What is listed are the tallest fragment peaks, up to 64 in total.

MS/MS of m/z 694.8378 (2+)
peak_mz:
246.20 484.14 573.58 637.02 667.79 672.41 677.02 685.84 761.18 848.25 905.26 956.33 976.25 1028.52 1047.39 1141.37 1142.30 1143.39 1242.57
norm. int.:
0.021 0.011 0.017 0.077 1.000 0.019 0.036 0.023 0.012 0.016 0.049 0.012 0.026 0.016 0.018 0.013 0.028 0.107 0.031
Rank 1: LEVAAGSAQEEER
Confidence: probable
Chemical formula: C56H93N17O24; Calculated monoisotopic mass: 1387.6579 Da; Mass error: +2.2 ppm; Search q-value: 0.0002; Measured neutral mass: 1387.661 Da; Residues the ladder does not order: L1-V3, A8-E10, E11-R13
Peak assignments: 484.14 = b5, 685.84 = prec-H2O++, 761.18 = y6, 848.25 = y7, 905.26 = y8, 956.33 = b10, 976.25 = y9, 1047.39 = y10

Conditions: Protein cleavage by trypsin. The measurements used Orbitrap Fusion Lumos as the mass spectrometer and CID for fragmentation. MS2 resolution: low (0.5 m/z tolerance).